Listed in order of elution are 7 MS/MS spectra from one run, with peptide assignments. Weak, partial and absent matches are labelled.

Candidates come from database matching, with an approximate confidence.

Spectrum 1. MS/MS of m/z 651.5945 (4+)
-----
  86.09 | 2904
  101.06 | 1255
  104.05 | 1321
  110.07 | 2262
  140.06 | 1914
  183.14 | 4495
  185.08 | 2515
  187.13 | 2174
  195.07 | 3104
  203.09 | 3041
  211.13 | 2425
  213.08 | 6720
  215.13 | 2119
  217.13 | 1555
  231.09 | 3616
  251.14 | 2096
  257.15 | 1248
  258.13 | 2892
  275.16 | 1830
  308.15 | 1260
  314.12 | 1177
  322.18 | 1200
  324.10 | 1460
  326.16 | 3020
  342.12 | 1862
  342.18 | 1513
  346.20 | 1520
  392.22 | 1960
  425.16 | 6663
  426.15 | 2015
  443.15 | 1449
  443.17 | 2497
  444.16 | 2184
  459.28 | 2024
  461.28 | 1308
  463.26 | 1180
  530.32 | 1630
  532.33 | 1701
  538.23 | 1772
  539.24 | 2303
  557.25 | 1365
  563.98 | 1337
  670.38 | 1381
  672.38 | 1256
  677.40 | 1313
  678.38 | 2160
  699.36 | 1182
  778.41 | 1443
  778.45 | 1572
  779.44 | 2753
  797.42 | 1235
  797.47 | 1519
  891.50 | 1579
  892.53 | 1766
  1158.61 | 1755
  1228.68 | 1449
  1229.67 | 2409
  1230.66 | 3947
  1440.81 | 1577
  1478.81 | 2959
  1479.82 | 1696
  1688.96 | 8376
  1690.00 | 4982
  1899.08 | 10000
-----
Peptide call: ETETLMPLPIHLAHQLTFALAQK picked at isotope +1 50%; ETETLMPLPIHLAHQ[+0.9840]LTFALAQK 35%; none of these 15%
The 1 Da shift has two readings: isotope or deamidation.
Measured neutral mass: 2602.349 Da (M+1 peak)
Fragment ions, taking the likeliest candidate:
213.08: b2-18
231.09: b2
203.09: a2
86.09: Imm-L/I
258.13: y2-17
443.17: b4-18
110.07: Imm-H
459.28: y4
342.12: b3-18
275.16: y2
530.32: y5
891.50: y8
778.45: y7
346.20: y3
104.05: Imm-M
677.40: y6
461.28: b4
257.15: y2-18

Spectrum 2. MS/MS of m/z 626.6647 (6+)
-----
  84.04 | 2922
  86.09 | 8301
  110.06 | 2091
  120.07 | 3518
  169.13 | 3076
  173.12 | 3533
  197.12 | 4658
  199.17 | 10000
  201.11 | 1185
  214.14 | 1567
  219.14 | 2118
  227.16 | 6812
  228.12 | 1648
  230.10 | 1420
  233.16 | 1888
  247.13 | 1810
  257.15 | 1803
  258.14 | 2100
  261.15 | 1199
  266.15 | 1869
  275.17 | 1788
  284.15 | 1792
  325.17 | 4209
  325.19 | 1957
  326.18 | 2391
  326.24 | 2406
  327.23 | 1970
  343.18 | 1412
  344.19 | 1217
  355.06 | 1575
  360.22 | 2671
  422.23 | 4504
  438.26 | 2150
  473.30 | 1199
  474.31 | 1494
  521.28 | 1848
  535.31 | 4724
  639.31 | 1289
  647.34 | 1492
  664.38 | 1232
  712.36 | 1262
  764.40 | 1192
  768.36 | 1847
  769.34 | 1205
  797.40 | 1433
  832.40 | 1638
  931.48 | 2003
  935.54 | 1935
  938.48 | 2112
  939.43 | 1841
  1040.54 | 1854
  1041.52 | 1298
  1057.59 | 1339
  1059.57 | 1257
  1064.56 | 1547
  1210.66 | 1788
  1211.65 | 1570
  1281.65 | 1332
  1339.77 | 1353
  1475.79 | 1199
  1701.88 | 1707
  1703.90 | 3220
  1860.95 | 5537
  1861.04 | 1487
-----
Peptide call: LIVFLNENNVPVQLTSISAPEHKFEGLTQ[+0.9840]IFQK 80%; none of these 20%
Measured neutral mass: 3753.945 Da
Fragment ions:
199.17: a2
86.09: Imm-L/I
227.16: b2
1860.95: y16
535.31: y4
422.23: y3
120.07: Imm-F
938.48: y25^3
258.14: y2-17
110.06: Imm-H
935.54: y8
1040.54: b9-17
257.15: y2-18
275.17: y2
1211.65: y10
1064.56: y9
647.34: y5-17
797.40: b14^2
1339.77: y11
1057.59: b9
1041.52: b9-17 isotope
664.38: y5
473.30: b4

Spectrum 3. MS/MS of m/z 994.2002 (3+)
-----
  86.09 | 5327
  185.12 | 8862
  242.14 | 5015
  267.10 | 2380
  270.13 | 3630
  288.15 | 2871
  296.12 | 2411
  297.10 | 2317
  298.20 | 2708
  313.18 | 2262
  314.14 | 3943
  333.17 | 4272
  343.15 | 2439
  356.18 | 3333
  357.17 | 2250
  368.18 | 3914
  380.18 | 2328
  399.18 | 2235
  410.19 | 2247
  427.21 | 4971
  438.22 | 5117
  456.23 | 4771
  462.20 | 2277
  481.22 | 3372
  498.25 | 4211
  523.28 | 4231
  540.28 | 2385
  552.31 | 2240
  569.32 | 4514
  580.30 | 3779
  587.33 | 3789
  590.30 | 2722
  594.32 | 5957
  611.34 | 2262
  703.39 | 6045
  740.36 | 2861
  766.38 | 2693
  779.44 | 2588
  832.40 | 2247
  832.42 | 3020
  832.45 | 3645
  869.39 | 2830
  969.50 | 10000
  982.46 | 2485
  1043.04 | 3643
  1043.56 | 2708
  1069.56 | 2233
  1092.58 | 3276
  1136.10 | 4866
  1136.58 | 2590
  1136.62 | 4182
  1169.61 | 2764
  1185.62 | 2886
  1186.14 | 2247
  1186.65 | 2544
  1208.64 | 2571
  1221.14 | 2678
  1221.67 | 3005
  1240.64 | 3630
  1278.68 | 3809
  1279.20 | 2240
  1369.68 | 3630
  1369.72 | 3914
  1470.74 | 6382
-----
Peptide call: IALQNAVSVSSLLLTTEATVHEIKEE[+57.0215]K 60%; IALQNAVSVSSLLLTTEATVHEIKE[+57.0215]EK 10%; none of these 30%
The doubt is over which residue is modified.
Measured neutral mass: 2979.579 Da
Fragment ions, taking the likeliest candidate:
969.50: y7
185.12: b2
1470.74: y12
703.39: y5
594.32: b6-17 or y15-18^3
86.09: Imm-L/I
1136.10: y20^2
333.17: y2
523.28: b5-17
1369.72: y11
1278.68: y23^2
832.45: y6
1043.04: y18^2
270.13: a3
1240.64: y10
1092.58: y19^2
1185.62: y21^2
1169.61: y9
590.30: y4
298.20: b3
1221.14: y22^2
779.44: b8-18
296.12: y4^2
540.28: b5
462.20: y3
611.34: b6
399.18: b8^2

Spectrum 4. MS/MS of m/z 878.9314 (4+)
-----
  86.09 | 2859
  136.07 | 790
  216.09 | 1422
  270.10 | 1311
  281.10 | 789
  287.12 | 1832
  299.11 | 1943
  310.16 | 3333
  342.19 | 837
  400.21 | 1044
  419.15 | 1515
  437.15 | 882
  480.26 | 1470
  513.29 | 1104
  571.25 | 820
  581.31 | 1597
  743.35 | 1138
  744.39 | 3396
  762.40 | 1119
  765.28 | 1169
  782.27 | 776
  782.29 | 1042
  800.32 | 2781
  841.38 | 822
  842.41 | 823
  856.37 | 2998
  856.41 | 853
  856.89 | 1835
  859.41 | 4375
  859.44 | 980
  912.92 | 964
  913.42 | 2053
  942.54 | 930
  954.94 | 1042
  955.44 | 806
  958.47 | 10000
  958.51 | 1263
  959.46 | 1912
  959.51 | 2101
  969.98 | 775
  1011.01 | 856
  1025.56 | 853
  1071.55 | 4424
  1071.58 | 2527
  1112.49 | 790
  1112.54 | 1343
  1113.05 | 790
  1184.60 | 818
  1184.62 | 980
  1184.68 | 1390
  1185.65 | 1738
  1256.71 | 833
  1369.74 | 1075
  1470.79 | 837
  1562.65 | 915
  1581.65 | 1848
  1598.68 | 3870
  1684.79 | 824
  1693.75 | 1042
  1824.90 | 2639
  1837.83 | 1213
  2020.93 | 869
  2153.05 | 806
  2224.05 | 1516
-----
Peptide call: [+57.0215]-EGMSQSNNPSKEELDLIITNALIVDYTGIYK 10%; EGMSQSNNPSKEE[+57.0215]LDLIITNALIVDYTGIYK 5%; EGMSQSNNPSKEELD[+57.0215]LIITNALIVDYTGIYK 5%; EGM[+57.0215]SQSNNPSKEELDLIITNALIVDYTGIYK 5%; none of these 75%
The doubt is over which residue is modified.
Measured neutral mass: 3511.696 Da
Fragment ions, taking the likeliest candidate:
958.47: y8
1071.55: y9
859.41: y7
744.39: y6
310.16: y2
86.09: Imm-L/I
581.31: y5
480.26: y4
216.09: a2
1184.68: y10
1369.74: y12
1011.01: y18-17^2 or y18-18^2
1470.79: y13
842.41: y7-17
841.38: y7-18
136.07: Imm-Y

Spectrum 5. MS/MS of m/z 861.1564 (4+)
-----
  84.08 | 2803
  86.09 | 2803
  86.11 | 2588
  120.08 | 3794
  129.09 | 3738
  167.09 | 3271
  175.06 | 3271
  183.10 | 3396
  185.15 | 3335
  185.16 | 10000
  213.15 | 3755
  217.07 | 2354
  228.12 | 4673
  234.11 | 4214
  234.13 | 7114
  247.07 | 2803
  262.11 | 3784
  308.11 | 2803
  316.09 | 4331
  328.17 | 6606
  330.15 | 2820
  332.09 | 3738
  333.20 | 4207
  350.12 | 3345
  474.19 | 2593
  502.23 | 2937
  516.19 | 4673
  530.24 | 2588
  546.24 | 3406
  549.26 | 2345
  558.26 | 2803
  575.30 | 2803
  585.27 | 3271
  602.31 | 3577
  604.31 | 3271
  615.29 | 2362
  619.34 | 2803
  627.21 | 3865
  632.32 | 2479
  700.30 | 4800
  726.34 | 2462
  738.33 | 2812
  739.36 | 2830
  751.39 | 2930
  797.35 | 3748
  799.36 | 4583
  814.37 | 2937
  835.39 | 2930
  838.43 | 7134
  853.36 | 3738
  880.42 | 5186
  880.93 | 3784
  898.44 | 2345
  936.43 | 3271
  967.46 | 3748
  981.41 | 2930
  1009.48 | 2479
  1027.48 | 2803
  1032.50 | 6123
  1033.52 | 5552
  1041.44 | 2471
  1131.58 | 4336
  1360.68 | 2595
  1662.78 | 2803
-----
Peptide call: VIDMSSGYLNLNFVEPSSEDIVH[+57.0215]SFGVDVSK 40%; none of these 60%
Measured neutral mass: 3440.596 Da
Fragment ions:
185.16: a2
838.43: y8
234.13: y2
328.17: b3
1032.50: y9
880.42: y16^2
1131.58: y10
333.20: y3
120.08: Imm-F
213.15: b2
129.09: y1-18
853.36: b8
546.24: b5
167.09: y3^2
604.31: y6
751.39: y7
835.39: b8-18
86.09: Imm-L/I
1662.78: y15
530.24: y5-17
615.29: b6-18
217.07: y2-17
549.26: y15-18^3 or y15-17^3

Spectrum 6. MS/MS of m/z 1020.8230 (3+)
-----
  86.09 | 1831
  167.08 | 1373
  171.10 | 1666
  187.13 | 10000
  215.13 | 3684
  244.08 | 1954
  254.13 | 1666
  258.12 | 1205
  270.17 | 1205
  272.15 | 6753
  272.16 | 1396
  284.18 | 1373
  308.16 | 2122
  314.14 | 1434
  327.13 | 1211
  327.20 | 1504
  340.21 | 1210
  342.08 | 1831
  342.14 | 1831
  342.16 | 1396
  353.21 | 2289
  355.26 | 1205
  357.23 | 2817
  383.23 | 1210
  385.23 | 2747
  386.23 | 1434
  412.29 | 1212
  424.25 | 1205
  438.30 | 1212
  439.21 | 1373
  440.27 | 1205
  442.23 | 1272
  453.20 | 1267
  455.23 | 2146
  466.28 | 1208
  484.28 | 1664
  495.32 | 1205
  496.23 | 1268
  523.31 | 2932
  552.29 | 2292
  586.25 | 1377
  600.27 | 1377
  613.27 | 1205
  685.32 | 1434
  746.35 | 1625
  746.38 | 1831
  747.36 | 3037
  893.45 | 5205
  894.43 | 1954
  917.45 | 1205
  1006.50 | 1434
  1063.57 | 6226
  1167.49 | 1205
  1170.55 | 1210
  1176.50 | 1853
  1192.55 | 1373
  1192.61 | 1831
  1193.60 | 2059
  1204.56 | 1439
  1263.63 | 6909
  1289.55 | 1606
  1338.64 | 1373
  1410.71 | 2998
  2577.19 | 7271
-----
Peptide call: TIGLVGLGDQDTYSETFAEGIFH[+57.0215]IYEK 75%; none of these 25%
Measured neutral mass: 3059.447 Da
Fragment ions:
187.13: a2
2577.19: y22
1263.63: y10
272.15: b3
1063.57: y8
893.45: y6
215.13: b2
1410.71: y11
523.31: b6-18
357.23: a4
385.23: b4
552.29: y4
244.08: a3
894.43: y6 isotope
86.09: Imm-L/I
746.38: y5
1192.61: y9
254.13: b3-18
484.28: b5
1289.55: y22^2
1006.50: y7
439.21: y3
1338.64: y23^2
1170.55: b12
466.28: b5-18
258.12: y2-18

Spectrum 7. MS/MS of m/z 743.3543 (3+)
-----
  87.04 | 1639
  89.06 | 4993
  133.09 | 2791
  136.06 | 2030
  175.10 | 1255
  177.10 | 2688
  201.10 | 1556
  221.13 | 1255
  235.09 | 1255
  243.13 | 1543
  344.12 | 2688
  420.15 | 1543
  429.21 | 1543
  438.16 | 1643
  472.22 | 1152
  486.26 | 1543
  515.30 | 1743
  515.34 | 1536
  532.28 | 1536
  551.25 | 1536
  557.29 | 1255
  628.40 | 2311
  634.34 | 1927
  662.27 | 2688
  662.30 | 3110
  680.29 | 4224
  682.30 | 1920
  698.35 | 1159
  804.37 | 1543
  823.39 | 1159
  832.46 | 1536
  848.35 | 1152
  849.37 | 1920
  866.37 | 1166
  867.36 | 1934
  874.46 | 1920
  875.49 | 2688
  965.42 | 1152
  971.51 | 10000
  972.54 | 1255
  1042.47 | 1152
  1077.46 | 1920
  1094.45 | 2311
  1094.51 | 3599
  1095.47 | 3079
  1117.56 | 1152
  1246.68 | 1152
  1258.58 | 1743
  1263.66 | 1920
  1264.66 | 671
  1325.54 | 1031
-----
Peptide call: [+57.0215]-ENHLEWVEYPMDILLNR 25%; [+57.0215]-ENHLEWVEYPMDILINR 25%; ENH[+57.0215]LEWVEYPMDILLNR 15%; none of these 35%
Measured neutral mass: 2227.041 Da
Fragment ions, taking the likeliest candidate:
971.51: y8
680.29: b5
1094.51: b8
662.30: b5-18
1095.47: b8 isotope
628.40: y5
136.06: Imm-Y
682.30: y11^2
849.37: b6-17
874.46: y7
1077.46: b8-17
1263.66: y10
515.30: y4
438.16: b3
420.15: b3-18
486.26: y8^2
551.25: b4
175.10: y1
972.54: y8 isotope
866.37: b6
848.35: b6-18 or b13-18^2
965.42: b7
1117.56: y9-17
1264.66: y10 isotope

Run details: Recorded for this sample: organism: Helicobacter pylori. Protein cleavage by trypsin. Fragments were measured at unit resolution, so match them within 0.5 m/z.